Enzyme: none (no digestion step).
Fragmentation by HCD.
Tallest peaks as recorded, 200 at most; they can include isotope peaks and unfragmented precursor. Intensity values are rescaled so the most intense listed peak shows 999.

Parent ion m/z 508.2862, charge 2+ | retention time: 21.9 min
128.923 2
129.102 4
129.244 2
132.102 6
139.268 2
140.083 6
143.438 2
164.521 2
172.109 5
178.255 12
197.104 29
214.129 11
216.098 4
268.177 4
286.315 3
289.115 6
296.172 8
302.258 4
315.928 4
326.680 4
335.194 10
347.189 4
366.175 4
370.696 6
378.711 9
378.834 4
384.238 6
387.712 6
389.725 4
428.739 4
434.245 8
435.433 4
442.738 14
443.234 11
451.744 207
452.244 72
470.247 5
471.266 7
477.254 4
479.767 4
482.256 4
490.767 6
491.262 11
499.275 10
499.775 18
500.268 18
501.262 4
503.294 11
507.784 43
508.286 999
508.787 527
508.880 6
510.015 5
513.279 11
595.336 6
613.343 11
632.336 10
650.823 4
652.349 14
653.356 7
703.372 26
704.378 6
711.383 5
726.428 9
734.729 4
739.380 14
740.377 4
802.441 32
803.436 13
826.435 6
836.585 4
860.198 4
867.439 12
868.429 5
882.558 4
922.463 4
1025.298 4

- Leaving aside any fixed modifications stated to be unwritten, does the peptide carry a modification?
  The answer is no.

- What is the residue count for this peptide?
  Residues: 9.

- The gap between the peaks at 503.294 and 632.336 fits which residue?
  Subtraction gives 129.042, which matches the residue mass of glutamate (E) (129.043).

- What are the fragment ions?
  132.102 y1, 197.104 b2-NH3, 214.129 b2, 296.172 b3-NH3, 326.680 b6-NH3++, 335.194 b6++, 347.189 y3, 378.711 b7++, 384.238 b4, 442.738 b8++, 471.266 y8-NH3++, 479.767 y8++, 499.275 parent-H2O++, 499.775 parent-NH3++, 503.294 y4, 508.286 parent++, 508.787 parent++ M+1, 513.279 b5, 632.336 y5, 652.349 b6-NH3, 653.356 b6-NH3 M+1, 703.372 y6, 704.378 y6 M+1, 739.380 b7-NH3, 740.377 b7-NH3 M+1, 802.441 y7, 867.439 b8-NH3

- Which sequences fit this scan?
  GRVAERSQL
How sure: firm